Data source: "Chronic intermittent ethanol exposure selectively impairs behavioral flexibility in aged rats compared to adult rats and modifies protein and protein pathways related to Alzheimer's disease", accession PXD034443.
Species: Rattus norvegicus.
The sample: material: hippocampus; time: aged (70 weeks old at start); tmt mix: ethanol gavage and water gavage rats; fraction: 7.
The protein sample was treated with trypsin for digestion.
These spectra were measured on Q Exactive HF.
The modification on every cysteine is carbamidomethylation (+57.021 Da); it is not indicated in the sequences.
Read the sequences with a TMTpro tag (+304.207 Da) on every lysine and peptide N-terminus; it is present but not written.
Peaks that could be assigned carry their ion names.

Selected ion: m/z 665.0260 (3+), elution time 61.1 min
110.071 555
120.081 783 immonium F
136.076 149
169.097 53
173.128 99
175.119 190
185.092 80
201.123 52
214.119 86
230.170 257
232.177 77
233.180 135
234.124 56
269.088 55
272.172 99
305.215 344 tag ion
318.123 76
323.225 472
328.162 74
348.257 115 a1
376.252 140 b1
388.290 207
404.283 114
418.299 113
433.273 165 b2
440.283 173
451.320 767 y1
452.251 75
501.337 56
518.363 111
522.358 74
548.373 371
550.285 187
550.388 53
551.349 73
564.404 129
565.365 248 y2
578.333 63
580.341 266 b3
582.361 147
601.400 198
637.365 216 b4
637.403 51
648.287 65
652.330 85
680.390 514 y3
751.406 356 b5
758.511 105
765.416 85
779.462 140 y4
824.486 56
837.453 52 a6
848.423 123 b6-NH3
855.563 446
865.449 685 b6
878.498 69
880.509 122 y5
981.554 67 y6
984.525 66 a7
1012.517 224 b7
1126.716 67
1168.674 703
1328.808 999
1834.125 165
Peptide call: AGFGNNFTTVDNK
Match confidence: 0.99
PTMs: only the fixed ones; Molecular formula: C76[13C]14H139N19[15N]4O27; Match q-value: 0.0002; Order not shown by the fragments: none